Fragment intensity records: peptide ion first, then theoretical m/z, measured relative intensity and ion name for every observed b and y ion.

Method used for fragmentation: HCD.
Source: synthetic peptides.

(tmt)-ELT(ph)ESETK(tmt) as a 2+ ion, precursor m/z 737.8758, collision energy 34
359.213	100	b1
376.276	48	y1
472.297	57	b2
477.323	65	y2
606.366	20	y3
693.398	67	y4
782.353	9	b4
822.441	80	y5

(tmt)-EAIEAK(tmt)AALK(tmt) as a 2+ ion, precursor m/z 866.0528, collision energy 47
359.213	100	b1
376.276	55	y1
430.250	98	b2
489.360	19	y2
530.368	6	y6++
543.334	48	b3
550.839	6	b6++
560.397	17	y3
586.358	5	b7++
631.434	18	y4
672.377	65	b4
743.414	23	b5
1059.729	5	y6
1100.672	15	b6
1171.709	9	b7
1242.746	6	b8

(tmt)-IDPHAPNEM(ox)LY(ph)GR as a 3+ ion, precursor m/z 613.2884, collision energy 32
175.119	4	y1
232.140	2	y2
343.254	2	b1
346.700	22	b4++
382.219	8	b5++
458.281	100	b2
475.170	3	y3
487.766	1	b7++
538.218	18	y8++
555.334	11	b3
573.736	7	y9++
588.254	3	y4
625.805	1	b9++
642.266	4	y10++
690.792	31	y11++
692.393	10	b4
735.290	3	y5
763.430	9	b5
864.332	2	y6
978.375	3	y7
1075.428	13	y8
1146.465	5	y9

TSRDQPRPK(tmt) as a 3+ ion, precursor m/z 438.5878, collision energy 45
189.087	12	b2
237.168	8	y2++
294.640	2	b5++
345.188	18	b3
363.745	11	y4++
376.276	51	y1
421.217	5	b7++
427.774	18	y5++
460.215	51	b4
473.328	100	y2
485.288	8	y6++
588.274	25	b5
685.326	4	b6

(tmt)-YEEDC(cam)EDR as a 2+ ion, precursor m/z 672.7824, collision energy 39
175.119	100	y1
290.146	52	y2
393.234	23	b1
419.188	5	y3
522.276	27	b2
579.219	75	y4
651.319	22	b3
694.246	14	y5
766.346	74	b4
823.289	12	y6
926.376	13	b5
952.331	14	y7
1055.419	15	b6
1170.446	33	b7

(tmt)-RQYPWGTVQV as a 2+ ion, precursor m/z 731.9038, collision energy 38
118.086	7	y1
246.145	20	y2
386.271	22	b1
480.766	20	b5++
509.277	43	b6++
514.330	12	b2
559.801	100	b7++
609.335	41	b8++
673.364	70	b9++
677.393	26	b3
774.446	8	b4
960.525	7	b5
1017.547	14	b6
1118.594	31	b7
1217.663	15	b8

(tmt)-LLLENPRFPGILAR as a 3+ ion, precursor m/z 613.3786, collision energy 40
175.119	100	y1
246.156	9	y2
313.703	9	y6++
343.254	47	b1
359.240	8	y3
387.237	5	y7++
456.338	56	b2
465.288	1	y8++
472.324	4	y4
513.814	18	y9++
529.346	17	y5
533.335	18	b7++
569.422	41	b3
570.835	23	y10++
606.869	5	b8++
626.398	78	y6
635.357	3	y11++
655.395	2	b9++
683.906	38	b10++
691.899	7	y12++
698.465	48	b4
740.448	27	b11++
748.441	13	y13++
773.467	38	y7
796.990	10	b12++
812.508	33	b5
832.508	8	b13++
909.561	4	b6
1026.621	2	y9
1212.730	1	b8
1366.804	6	b10
1479.889	6	b11

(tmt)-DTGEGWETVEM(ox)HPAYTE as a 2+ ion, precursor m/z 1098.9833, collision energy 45
148.060	8	y1
249.108	25	y2
345.197	50	b1
412.171	4	y3
446.245	21	b2
503.266	23	b3
580.261	7	y5
632.309	70	b4
689.330	100	b5
875.410	57	b6
1004.452	50	b7
1105.500	28	b8
1204.568	8	b9
1333.611	6	b10

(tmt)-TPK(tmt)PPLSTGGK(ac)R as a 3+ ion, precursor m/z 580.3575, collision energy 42
175.119	47	y1
331.218	65	b1
345.224	3	y2
393.268	47	b3++
429.246	3	y8++
441.794	4	b4++
459.267	12	y4
477.772	26	y9++
546.863	18	b6++
560.315	9	y5
590.379	11	b7++
640.903	4	b8++
647.347	29	y6
656.401	7	y10++
669.413	5	b9++
697.924	5	b10++
704.927	66	y11++
760.431	11	y7
782.977	6	b11++
785.529	7	b3
857.484	41	y8
954.537	100	y9

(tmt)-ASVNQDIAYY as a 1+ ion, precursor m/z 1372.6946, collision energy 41
301.207	71	b1
388.239	100	b2
487.308	29	b3
601.351	31	b4
729.409	14	b5
844.436	83	b6
957.520	4	b7

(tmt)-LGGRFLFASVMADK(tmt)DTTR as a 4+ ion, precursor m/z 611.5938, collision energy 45
175.119	95	y1
276.167	14	y2
307.203	38	b4++
343.254	23	b1
377.214	100	y3
380.737	6	b5++
400.276	13	b2
425.253	33	y5++
437.279	10	b6++
457.297	17	b3
482.767	2	y6++
492.241	9	y4
510.813	13	b7++
518.285	4	y7++
546.332	18	b8++
583.805	8	y8++
589.848	37	b9++
613.398	2	b4
633.340	5	y9++
639.382	14	b10++
651.378	2	b14+++
676.856	6	y10++
689.720	4	b15+++
704.902	6	b11++
712.374	6	y11++
740.421	2	b12++
757.085	2	b17+++
785.908	4	y12++
797.934	7	b13++
842.451	2	y13++
849.499	4	y5
1035.563	4	y7
1091.656	2	b8
1166.604	2	y8
1178.688	3	b9

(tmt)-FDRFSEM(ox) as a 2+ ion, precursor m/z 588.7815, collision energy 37
166.053	9	y1
377.239	4	b1
398.221	3	b4++
441.737	6	b5++
492.266	100	b2
506.258	21	b6++
648.367	1	b3
685.297	3	y5
800.324	1	y6
1011.510	3	b6

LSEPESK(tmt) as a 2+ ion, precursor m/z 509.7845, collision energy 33
201.123	9	b2
330.166	3	b3
345.205	100	y4++
376.276	23	y1
463.308	34	y2
592.350	15	y3
689.403	61	y4
818.446	3	y5
905.478	2	y6